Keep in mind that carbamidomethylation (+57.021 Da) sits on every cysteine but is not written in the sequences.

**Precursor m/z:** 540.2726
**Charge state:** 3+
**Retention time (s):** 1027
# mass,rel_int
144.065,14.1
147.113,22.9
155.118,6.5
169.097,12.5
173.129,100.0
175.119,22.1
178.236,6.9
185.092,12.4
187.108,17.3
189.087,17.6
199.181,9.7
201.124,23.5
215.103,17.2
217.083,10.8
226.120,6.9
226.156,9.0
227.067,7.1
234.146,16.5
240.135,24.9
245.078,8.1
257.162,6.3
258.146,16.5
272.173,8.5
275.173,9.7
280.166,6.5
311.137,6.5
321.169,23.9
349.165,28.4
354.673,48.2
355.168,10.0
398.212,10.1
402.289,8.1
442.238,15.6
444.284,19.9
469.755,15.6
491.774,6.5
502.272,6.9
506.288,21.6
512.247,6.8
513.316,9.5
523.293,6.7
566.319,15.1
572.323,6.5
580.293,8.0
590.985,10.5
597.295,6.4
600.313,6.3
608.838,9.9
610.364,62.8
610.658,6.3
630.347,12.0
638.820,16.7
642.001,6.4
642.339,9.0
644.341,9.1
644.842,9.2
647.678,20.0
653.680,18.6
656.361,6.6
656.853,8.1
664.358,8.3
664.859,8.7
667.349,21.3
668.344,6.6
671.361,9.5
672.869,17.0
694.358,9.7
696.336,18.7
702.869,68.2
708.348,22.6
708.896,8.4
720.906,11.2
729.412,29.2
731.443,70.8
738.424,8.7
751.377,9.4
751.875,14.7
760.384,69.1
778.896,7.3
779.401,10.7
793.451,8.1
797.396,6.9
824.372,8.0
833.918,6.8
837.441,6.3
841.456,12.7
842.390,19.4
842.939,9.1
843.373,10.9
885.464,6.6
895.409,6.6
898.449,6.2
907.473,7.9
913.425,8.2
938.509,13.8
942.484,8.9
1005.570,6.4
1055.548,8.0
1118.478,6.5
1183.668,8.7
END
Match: VDASDEDRISEVRK, probability 99%
Calculated monoisotopic mass: 1617.7958 Da
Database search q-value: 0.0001
Protein's organism: Mus musculus
Peak assignments:
147.113: y1
402.289: y3
444.284: y7(2+)
566.319: y9(2+)
667.349: y11(2+)
702.869: y12(2+)
760.384: y13(2+)
215.103: b2
513.316: y4-H2O
257.162: y4-H2O(2+)
694.358: y12-NH3(2+)
751.377: y13-H2O(2+)
751.875: y13-NH3(2+)
355.168: b4-H2O
187.108: a2
258.146: a3

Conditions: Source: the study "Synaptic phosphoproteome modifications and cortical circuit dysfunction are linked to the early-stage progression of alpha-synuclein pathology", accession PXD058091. The biological material was derived from Mus musculus. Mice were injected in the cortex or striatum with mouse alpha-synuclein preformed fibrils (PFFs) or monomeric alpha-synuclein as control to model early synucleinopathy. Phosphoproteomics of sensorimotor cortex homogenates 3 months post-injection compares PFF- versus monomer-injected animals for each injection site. The proteins had been digested by trypsin. Spectra from Orbitrap Fusion Lumos, fragmentation method HCD.